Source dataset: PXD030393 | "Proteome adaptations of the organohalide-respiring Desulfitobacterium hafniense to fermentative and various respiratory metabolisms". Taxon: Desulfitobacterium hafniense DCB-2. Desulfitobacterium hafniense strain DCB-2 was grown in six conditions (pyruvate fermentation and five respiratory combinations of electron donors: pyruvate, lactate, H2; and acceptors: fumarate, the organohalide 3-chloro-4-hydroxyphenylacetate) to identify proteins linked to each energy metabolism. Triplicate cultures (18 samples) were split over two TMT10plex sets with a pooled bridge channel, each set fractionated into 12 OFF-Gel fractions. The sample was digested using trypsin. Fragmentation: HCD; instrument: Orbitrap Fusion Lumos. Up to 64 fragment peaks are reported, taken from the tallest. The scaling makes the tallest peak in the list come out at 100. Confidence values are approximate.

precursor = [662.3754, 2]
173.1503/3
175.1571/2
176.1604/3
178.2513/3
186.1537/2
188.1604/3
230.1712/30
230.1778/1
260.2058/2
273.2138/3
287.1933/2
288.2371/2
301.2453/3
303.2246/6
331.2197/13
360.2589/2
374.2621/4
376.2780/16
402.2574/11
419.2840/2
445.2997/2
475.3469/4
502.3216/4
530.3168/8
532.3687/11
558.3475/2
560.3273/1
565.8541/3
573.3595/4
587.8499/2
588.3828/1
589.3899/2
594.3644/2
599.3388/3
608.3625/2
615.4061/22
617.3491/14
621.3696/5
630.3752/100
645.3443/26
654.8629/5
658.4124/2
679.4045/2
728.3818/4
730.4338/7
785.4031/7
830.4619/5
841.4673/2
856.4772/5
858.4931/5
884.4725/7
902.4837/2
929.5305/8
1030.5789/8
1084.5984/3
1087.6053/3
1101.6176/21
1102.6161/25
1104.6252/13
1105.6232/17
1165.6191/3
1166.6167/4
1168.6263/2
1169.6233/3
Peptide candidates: {"[+229.1629]-TAQDM[+15.9949]GVK[+229.1629]": 0.99}
Modifications: a TMT 6/10/11-plex tag on the N-terminus, oxidation on M5 and a TMT 6/10/11-plex tag on K8 | Elemental formula: C50[13C]8H100N12[15N]2O18S | Precursor error: +7.0 ppm | Share of listed intensity explained: 63% | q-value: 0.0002 | From protein: ABC transporter related (Dhaf_4465, B8FVR6) | Location: 508-515 | Organism: Desulfitobacterium hafniense | Order not shown by the fragments: none
Marked peaks: 230.1712 = whole tag, 303.2246 = a1, 331.2197 = b1, 374.2621 = a2, 376.2780 = y1, 402.2574 = b2, 475.3469 = y2, 502.3216 = a3, 530.3168 = b3, 532.3687 = y3, 615.4061 = y4-CH4SO, 617.3491 = a4, 630.3752 = precursor-CH4SO++, 645.3443 = b4, 679.4045 = y4, 728.3818 = b5-CH4SO, 730.4338 = y5-CH4SO, 785.4031 = b6-CH4SO, 858.4931 = y6-CH4SO, 884.4725 = b7-CH4SO, 929.5305 = y7-CH4SO